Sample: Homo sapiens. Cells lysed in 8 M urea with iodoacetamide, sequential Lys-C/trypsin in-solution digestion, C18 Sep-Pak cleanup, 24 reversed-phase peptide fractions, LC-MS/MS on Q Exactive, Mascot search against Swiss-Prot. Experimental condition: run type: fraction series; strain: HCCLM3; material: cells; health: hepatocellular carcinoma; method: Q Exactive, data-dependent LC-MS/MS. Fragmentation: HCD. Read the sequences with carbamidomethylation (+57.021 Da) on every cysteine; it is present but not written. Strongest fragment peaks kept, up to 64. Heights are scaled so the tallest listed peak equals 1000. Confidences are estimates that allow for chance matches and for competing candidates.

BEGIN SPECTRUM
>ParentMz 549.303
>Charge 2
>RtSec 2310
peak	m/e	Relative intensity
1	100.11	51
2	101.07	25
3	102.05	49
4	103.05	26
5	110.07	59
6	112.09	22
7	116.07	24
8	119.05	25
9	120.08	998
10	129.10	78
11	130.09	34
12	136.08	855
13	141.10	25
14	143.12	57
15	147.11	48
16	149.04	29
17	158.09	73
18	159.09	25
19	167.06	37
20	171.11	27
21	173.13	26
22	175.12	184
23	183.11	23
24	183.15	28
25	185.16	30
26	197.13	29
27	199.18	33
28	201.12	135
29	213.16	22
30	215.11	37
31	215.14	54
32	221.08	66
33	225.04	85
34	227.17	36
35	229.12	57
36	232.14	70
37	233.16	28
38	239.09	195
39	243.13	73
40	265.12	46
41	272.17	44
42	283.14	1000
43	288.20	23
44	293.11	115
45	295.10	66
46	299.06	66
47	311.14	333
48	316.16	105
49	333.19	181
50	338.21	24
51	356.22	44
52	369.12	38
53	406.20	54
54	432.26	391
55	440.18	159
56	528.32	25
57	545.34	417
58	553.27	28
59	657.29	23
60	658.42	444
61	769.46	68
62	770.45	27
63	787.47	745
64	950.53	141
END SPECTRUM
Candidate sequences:
#1 FYELLVTGR, 99%
Chemical formula: C52H80N12O14; Calculated mass: 1096.5917 Da; Explained intensity: 84%; Organism: Homo sapiens; Observed mass: 1096.591 Da; Residues the ladder does not order: none
Assignments:
175.12,y1
232.14,y2
333.19,y3
432.26,y4
545.34,y5
658.42,y6
787.47,y7
950.53,y8
311.14,b2
440.18,b3
553.27,b4
158.09,y1-NH3
215.11,y2-NH3
316.16,y3-NH3
528.32,y5-NH3
769.46,y7-H2O
283.14,a2
173.13,internal-VT-CO
183.11,internal-VT-H2O
185.16,internal-LV-CO
199.18,internal-LL-CO
201.12,internal-VT
213.16,internal-LV
215.14,internal-EL-CO
227.17,internal-LL
243.13,internal-EL
265.12,internal-YE-CO
293.11,internal-YE
338.21,internal-ELL-H2O
356.22,internal-ELL
406.20,internal-YEL
102.05,imm E
112.09,imm R-NH3
120.08,imm F
136.08,imm Y